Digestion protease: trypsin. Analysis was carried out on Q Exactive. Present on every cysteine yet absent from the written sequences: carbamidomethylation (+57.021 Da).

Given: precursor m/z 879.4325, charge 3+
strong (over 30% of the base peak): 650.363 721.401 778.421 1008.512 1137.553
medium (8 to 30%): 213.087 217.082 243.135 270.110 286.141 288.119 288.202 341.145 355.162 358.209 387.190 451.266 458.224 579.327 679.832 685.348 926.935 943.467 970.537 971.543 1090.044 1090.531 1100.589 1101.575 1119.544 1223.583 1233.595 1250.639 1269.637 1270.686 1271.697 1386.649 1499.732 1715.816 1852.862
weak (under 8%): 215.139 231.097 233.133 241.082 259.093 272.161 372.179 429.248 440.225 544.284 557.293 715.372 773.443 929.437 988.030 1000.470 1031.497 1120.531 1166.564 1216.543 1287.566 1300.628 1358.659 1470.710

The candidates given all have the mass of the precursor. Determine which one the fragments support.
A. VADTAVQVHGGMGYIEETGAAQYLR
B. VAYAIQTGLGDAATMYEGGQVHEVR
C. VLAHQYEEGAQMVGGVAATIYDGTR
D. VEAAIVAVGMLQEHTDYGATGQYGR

Answer: A
b and y ion matches: 24 for A, 1 for B, 0 for C and 0 for D.

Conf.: high
Interpreted peaks: int ET-H2O at 213.087 | int IE-CO at 215.139 | int DT at 217.082 | int ET at 231.097 | int EE-H2O at 241.082 | int IE at 243.135 | int EE at 259.093 | int ADT-H2O at 270.110 | int TAV at 272.161 | b3 at 286.141 | int ADT at 288.119 | y2 at 288.202 | int IEE at 372.179 | b4 at 387.190 | y3 at 451.266 | b5 at 458.224 | b6 at 557.293 | y4 at 579.327 | y5 at 650.363 | b7 at 685.348 | y6 at 721.401 | y7 at 778.421 | y17++ at 926.935 | y9 at 1008.512 | y19-H2O++ at 1031.497 | y20++ at 1090.044 | y10-H2O at 1119.544 | y10-NH3 at 1120.531 | y10 at 1137.553 | b12 at 1166.564 | b13 at 1223.583 | y23++ at 1233.595 | y11 at 1250.639 | a14 at 1358.659 | b14 at 1386.649 | y13 at 1470.710 | b15 at 1499.732 | y16 at 1715.816 | y17 at 1852.862